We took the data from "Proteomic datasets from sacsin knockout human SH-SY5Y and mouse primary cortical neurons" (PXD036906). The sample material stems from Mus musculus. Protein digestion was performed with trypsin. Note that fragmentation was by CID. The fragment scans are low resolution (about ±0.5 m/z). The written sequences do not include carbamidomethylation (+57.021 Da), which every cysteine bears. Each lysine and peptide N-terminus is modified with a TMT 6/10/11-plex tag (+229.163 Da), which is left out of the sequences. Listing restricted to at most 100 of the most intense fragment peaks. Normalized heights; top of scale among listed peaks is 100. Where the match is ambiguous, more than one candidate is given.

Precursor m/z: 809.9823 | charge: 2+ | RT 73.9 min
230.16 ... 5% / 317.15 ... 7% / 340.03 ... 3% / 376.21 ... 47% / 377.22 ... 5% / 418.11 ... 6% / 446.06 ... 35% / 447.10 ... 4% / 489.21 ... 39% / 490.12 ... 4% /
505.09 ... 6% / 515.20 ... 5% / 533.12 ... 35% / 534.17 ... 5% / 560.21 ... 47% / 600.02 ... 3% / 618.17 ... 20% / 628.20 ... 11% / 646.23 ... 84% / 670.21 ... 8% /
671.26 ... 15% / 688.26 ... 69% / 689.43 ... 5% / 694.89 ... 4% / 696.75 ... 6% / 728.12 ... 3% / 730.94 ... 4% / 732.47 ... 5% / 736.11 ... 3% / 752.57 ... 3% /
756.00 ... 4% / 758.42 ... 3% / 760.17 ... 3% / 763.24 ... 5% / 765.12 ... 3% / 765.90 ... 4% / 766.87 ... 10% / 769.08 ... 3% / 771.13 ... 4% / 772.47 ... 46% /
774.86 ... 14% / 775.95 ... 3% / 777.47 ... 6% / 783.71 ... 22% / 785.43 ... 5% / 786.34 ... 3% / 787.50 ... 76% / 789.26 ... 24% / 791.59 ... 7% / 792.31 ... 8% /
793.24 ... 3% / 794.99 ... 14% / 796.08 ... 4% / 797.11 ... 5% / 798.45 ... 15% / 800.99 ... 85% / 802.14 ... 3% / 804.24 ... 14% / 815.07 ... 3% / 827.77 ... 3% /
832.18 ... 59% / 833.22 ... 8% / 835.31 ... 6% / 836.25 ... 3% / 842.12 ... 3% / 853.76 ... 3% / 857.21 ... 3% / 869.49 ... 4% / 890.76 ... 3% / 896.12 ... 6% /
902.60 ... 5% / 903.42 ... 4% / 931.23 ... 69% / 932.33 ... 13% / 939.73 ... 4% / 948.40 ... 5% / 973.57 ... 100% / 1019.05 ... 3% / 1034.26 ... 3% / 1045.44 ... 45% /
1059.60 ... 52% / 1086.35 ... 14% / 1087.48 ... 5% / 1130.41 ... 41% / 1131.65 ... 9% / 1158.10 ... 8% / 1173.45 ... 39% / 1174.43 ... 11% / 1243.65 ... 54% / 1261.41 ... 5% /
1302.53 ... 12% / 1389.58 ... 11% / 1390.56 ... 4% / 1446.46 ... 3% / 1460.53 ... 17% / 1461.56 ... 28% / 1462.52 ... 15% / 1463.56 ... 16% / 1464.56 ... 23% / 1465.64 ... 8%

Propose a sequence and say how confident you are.
SESIWVQALK - 99%

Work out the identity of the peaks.
376.21 is y1; 489.21 is y2; 560.21 is y3; 688.26 is y4; 787.50 is y5; 973.57 is y6; 1086.35 is y7; 1173.45 is y8; 1302.53 is y9; 317.15 is b1; 446.06 is b2; 533.12 is b3; 646.23 is b4; 832.18 is b5; 931.23 is b6; 1059.60 is b7; 1130.41 is b8; 1243.65 is b9; 670.21 is y4-H2O; 671.26 is y4-NH3; 515.20 is b3-H2O; 628.20 is b4-H2O; 418.11 is a2; 505.09 is a3; 618.17 is a4; 804.24 is a5; 800.99 is parent-H2O(2+); 377.22 is y1 13C; 447.10 is b2 13C; 490.12 is y2 13C; 534.17 is b3 13C; 689.43 is y4 13C; 833.22 is b5 13C; 932.33 is b6 13C; 1087.48 is y7 13C; 1174.43 is y8 13C

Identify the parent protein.
Neurobeachin (Nbea, Q9EPN1), residues 748 to 757.